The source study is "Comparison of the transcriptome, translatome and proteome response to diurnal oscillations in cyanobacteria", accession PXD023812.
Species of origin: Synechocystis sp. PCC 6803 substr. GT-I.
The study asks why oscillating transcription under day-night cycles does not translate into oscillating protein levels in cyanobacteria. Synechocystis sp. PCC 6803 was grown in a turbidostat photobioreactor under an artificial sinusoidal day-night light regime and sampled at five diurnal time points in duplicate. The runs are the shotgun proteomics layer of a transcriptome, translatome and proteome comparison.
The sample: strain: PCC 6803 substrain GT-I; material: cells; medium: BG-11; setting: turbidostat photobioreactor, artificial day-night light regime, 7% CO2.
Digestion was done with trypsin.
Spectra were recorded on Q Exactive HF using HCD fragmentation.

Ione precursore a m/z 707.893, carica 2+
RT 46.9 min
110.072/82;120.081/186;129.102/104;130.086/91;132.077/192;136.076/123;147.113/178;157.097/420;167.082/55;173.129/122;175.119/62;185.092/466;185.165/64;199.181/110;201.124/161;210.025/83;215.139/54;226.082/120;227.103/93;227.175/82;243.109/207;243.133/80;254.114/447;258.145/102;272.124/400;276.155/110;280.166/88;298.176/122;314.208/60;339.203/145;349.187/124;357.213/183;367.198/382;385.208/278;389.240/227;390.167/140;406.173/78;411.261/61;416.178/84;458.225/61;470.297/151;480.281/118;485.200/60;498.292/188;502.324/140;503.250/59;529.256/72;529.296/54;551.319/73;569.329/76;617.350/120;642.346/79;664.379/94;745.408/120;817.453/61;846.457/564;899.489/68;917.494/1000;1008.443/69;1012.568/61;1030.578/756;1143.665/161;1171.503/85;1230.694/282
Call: SPSLLATQDILEK
Reliability: 99%
Not ruled out: none found
PTMs: none | Theoretical neutral mass: 1413.7715 Da | Intensity explained: 79% | Bond coverage: 12 of 12 | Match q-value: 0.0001 | Protein match: Sll1634 protein (sll1634, P73453) | Protein's organism: Synechocystis sp. | Stretches of unproven order: none
Ion assignments: y8 at 917.49, y9 at 1030.58, y7 at 846.46, b2 at 185.09, b3-H2O at 254.11, a2 at 157.10, b3 at 272.12, b4-H2O at 367.20, y11 at 1230.69, b4 at 385.21, y3 at 389.24, b5 at 498.29, a4 at 357.21, y1 at 147.11, y10 at 1143.67, SL internal at 201.12, a5 at 470.30, y4 at 502.32, SL-CO internal at 173.13, PSL internal at 298.18, y6 at 745.41, y5 at 617.35, b5-H2O at 480.28, y2 at 276.16, LL-CO internal at 199.18, y1-H2O at 129.10, y2-H2O at 258.15, y12²⁺ at 664.38, y1-NH3 at 130.09, PSL-H2O internal at 280.17, ATQD internal at 416.18, LL internal at 227.18, LE internal at 243.13, b6 at 569.33, b6-H2O at 551.32, y8-H2O at 899.49, TQDI internal at 458.23, PSLL internal at 411.26, y9-H2O at 1012.57, SLL internal at 314.21, b2-H2O at 167.08, LE-CO internal at 215.14